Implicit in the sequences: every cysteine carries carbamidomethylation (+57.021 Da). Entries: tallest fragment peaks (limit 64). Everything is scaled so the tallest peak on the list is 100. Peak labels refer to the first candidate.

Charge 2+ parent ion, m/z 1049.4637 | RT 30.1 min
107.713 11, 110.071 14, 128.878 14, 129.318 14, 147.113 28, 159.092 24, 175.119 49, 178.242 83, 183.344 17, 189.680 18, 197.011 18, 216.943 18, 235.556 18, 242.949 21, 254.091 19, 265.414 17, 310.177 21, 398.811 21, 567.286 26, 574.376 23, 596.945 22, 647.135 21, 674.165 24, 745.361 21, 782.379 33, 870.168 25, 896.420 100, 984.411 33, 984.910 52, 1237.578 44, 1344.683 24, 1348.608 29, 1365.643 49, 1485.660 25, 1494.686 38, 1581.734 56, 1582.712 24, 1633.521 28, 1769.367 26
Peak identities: y1+ +R at 175.119; y4+ +TYQ at 567.286; y6+ +TN at 782.379; y7+ +N at 896.420; y10+ +NNI at 1237.578; y11+ +Q at 1365.643; y12+ +E at 1494.686; y13+ +S at 1581.734; y11-NH3+ at 1348.608; imm W at 159.092
Candidates:
1. EGGSWSEQNNINTNTYQR 0.90
Theoretical neutral mass: 2096.9148 Da; Mass error: -0.9 ppm; Intensity explained: 39%; Cleavages seen: 8 of 17; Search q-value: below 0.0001

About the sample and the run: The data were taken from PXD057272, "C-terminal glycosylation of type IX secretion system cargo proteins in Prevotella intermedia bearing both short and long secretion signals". Species sampled: Prevotella intermedia ATCC 25611 = DSM 20706. The peptides come from proteins digested with trypsin. The peptides were measured on Orbitrap Fusion Lumos.